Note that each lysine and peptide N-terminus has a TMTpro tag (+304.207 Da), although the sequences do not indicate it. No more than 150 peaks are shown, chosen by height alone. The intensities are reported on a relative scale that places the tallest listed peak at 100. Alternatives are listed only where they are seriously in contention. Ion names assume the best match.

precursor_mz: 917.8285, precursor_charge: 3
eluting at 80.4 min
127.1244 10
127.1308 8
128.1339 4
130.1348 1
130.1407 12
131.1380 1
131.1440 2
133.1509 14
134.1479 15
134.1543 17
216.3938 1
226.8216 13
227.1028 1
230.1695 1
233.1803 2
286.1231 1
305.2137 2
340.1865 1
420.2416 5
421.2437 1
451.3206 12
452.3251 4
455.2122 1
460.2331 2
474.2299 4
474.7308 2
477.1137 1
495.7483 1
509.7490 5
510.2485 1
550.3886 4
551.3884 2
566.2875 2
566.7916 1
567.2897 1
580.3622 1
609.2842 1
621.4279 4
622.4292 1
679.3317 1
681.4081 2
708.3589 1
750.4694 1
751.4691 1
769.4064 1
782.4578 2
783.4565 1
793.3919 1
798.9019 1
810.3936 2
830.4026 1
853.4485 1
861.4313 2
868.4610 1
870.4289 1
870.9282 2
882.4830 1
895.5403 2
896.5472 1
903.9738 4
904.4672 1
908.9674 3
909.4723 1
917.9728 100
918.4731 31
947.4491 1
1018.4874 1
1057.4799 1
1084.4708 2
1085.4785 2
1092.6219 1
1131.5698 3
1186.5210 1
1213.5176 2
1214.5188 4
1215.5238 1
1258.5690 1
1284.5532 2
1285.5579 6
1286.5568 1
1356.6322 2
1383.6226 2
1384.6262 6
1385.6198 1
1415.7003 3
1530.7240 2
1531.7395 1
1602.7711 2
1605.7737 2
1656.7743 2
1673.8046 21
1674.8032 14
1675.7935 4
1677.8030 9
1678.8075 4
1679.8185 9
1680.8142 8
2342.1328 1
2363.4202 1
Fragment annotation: 451.32 y1 +K, 580.36 y2 +E, 681.41 y3 +T, 782.46 y4 +T, 895.54 y5 +L, 810.39 b4, 947.45 b5 +H, 474.23 b5^2, 1018.49 b6 +A, 509.75 b6^2, 1131.57 b7 +L, 566.29 b7^2, 679.33 b9^2 +PE, 793.39 b11^2 +LD, 870.43 b13-18^2, 870.93 b13-17^2, 340.19 internal LPE, 455.21 internal PELD, 305.21 whole tag, 127.12 reporter ion, 127.13 reporter ion, 128.13 reporter ion, 130.13 reporter ion, 130.14 reporter ion, 131.14 reporter ion, 131.14 reporter ion, 133.15 reporter ion, 134.15 reporter ion, 134.15 reporter ion, 452.33 y1 13C, 474.73 b5^2 13C, 510.25 b6^2 13C, 566.79 b7^2 13C, 567.29 b7^2 13C2, 783.46 y4 13C, 896.55 y5 13C
Candidate peptides:
- FQDDHALPELDATVLTTEK (0.99)
Modifications: only the fixed ones
Monoisotopic mass: 2750.4624 Da
Matched intensity: 32%
Backbone bonds with an ion: 11 of 18
From protein: Aspartyl/glutamyl-tRNA(Asn/Gln) amidotransferase subunit B (gatB, P61341)
Location: 306-324
Species: Bdellovibrio bacteriovorus
Neutral mass: 2750.464 Da
Order not fixed by the main ion series: F1-D4, P8-E9, L10-D11, A12-V14

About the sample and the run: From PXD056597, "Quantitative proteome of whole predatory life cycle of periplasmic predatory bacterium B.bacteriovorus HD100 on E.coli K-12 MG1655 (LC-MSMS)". Taxon: Bdellovibrio bacteriovorus HD100. Recorded for this sample: strain: HD100 and K-12 MG1655; material: cell pellet; genotype: wild type; medium: Ca/HEPES buffer. Protease used: trypsin. The instrument was Orbitrap Fusion Lumos.